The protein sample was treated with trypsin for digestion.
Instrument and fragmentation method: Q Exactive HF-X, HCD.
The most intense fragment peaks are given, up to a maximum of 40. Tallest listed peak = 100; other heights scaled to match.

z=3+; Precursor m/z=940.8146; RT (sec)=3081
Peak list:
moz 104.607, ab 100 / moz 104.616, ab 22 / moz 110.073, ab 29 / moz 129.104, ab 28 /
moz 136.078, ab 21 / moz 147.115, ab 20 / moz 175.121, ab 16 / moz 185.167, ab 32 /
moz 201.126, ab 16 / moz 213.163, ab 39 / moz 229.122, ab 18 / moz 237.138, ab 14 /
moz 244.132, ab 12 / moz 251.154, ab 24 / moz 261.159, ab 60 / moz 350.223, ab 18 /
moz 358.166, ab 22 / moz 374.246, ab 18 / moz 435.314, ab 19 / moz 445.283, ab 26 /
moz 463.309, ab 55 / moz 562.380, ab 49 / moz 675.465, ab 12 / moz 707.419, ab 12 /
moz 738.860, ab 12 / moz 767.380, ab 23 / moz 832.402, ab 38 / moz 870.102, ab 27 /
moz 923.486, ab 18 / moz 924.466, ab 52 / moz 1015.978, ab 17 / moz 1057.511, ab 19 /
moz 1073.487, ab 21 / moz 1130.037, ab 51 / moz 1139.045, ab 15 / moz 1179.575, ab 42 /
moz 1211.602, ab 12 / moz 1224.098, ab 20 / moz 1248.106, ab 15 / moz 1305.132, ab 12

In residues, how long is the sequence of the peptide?
Its length is 25 residues.

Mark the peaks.
  147.12 y1
  261.16 y2
  374.25 y3
  445.28 y4
  707.42 y6
  1211.60 y10
  1015.98 y18++
  1073.49 y19++
  1130.04 y20++
  1248.11 y22++
  832.40 y22+++
  213.16 b2
  463.31 b4
  562.38 b5
  675.47 b6
  1057.51 b19++
  1139.05 b20++
  1224.10 b22++
  129.10 y1-H2O
  244.13 y2-NH3
  1179.58 b21-H2O++
  185.17 a2
  435.31 a4
  201.13 int ID-CO
  229.12 int ID
  237.14 int HV
  251.15 int LH
  350.22 int LHV
  110.07 Imm-H
  136.08 Imm-Y

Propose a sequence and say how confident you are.
1. VILHVIDMSGSEGRDPYEDYVAINK, very strong